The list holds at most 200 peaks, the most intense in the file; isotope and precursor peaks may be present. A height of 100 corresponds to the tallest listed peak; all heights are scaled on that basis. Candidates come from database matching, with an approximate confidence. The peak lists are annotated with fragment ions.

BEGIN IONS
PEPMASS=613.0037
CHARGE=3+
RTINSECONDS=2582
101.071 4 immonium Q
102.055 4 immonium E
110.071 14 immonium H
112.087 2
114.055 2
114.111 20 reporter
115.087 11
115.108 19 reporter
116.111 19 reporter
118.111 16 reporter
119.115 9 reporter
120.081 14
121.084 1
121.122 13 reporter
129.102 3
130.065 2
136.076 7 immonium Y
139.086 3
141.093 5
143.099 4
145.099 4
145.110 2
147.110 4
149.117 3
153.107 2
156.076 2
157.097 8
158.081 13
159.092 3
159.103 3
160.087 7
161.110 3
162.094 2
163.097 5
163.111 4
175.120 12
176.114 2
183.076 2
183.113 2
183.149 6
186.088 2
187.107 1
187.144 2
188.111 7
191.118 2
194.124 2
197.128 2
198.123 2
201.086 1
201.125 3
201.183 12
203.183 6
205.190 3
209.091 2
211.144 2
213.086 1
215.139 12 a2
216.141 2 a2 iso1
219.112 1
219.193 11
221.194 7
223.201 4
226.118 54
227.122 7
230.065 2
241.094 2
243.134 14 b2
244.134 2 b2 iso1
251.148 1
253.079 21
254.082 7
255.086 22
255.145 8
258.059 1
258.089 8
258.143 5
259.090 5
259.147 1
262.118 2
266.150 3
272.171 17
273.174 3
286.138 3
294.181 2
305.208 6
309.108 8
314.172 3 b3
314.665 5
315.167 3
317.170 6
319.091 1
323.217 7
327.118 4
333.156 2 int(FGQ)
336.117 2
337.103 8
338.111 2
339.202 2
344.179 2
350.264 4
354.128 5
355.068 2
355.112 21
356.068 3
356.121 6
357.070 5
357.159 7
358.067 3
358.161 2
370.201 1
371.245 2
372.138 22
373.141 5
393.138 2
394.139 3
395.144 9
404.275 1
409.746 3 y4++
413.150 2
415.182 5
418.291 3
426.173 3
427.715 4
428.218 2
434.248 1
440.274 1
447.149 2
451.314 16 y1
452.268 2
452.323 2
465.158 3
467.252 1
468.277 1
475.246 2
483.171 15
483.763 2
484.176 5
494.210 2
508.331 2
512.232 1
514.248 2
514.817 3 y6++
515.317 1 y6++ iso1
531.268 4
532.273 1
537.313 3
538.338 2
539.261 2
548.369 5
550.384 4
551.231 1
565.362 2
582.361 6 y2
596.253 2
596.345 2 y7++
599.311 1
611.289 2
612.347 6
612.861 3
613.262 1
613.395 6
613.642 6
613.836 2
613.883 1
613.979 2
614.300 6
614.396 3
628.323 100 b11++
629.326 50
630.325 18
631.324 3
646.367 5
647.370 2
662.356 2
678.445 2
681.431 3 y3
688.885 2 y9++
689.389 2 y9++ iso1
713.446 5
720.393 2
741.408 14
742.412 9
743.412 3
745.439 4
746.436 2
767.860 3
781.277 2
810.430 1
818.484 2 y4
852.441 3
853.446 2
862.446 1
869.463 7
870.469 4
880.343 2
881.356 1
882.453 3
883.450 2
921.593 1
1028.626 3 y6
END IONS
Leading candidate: LEAFGQYPLHVMK[iTRAQ8plex], near certain, 99%
Mass error: -1.0 ppm
Bonds covered: 9 of 12
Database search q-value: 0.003
Protein match: ubiquitinyl hydrolase 1 (C7M84_017712, A0A3R7SK38)
Location: 283-295
Organism: Penaeus vannamei

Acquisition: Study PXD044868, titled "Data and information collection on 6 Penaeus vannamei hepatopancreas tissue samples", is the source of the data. The sample was obtained from Penaeus vannamei. Experimental condition: material: hepatopancreas; treatment: white spot syndrome virus infection; time: 12 h post infection. The protein sample was treated with trypsin for digestion. MS used: Q Exactive HF.